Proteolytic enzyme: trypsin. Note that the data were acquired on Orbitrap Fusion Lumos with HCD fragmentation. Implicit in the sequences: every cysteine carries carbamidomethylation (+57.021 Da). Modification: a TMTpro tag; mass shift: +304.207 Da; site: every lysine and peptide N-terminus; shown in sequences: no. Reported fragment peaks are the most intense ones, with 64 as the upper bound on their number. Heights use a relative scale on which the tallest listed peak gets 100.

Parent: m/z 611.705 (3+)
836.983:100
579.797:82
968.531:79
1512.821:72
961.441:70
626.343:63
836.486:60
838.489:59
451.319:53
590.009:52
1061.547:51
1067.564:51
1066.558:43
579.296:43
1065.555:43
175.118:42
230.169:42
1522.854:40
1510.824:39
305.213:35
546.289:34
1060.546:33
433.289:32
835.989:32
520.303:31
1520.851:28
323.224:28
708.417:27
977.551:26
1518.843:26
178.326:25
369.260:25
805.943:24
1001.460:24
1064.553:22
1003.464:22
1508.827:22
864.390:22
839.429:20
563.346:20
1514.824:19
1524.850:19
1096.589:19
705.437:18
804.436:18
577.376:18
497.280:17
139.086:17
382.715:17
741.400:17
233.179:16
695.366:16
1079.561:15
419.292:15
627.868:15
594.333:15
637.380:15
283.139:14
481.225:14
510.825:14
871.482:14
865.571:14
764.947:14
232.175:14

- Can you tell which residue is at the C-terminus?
  The residue is lysine (K).

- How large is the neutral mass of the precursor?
  1832.093 Da, from (m/z − 1.00728) × 3.

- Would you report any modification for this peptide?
  No modification to report.

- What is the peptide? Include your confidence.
  * KQPYEQK (0.99)

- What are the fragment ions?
  - 451.32: y1 +K
- 708.42: y3 +EQ
- 871.48: y4 +Y
- 968.53: y5 +P
- 1096.59: y6 +Q
- 369.26: b1++ +K
- 865.57: b2 +Q
- 433.29: b2++
- 563.35: b4++ +PY
- 627.87: b5++ +E
- 1079.56: y6-NH3
- 305.21: whole tag

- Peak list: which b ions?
  b1, b2, b4 and b5.

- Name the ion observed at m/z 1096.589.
  m/z 1096.589: y6, the last 6 residues (QPYEQK), charge 1+.

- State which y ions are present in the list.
  y1, y3, y4, y5 and y6.